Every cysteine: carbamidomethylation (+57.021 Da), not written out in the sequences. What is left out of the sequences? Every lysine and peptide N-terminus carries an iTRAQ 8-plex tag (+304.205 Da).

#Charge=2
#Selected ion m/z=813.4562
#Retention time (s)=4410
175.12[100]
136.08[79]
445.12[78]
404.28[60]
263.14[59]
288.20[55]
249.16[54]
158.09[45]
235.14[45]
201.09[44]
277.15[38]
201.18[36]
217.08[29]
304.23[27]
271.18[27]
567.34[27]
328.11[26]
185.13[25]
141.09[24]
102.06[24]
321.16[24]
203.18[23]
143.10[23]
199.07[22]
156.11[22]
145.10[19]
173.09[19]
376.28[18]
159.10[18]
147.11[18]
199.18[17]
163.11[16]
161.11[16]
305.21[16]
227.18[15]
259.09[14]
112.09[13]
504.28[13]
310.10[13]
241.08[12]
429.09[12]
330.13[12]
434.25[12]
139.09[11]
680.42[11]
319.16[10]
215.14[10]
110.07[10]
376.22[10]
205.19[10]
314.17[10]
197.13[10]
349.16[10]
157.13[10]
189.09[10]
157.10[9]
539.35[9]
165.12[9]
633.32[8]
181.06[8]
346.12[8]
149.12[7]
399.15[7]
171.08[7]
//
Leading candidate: VYIIAEESELR (confidence 99%)
Chemical formula: C66[13C]7H120N17[15N]O23
Monoisotopic mass: 1624.8979 Da
Precursor mass error: -0.0 ppm
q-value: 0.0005
Precursor neutral mass: 1624.898 Da
Order not fixed by the main ion series: I4-E6, S8-E9
Identified fragments:
Imm-E: 102.06
Imm-R-NH3: 112.09
Imm-Y: 136.08
y1-NH3: 158.09
y1: 175.12
y2-NH3: 271.18
y2: 288.20
whole tag: 305.21
internal IAE: 314.17
internal EES-H2O: 328.11
internal AEE: 330.13
internal EES: 346.12
a1: 376.28
b1: 404.28
y4: 504.28
a2: 539.35
b2: 567.34
y5: 633.32
b3: 680.42

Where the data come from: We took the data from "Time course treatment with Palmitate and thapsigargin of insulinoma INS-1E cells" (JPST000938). The specimen is from Rattus rattus. Conditions of this sample: material: INS-1E insulinoma cells; strain: INS-1E. Proteolysis was carried out with trypsin. Acquired on LTQ Orbitrap Velos with HCD.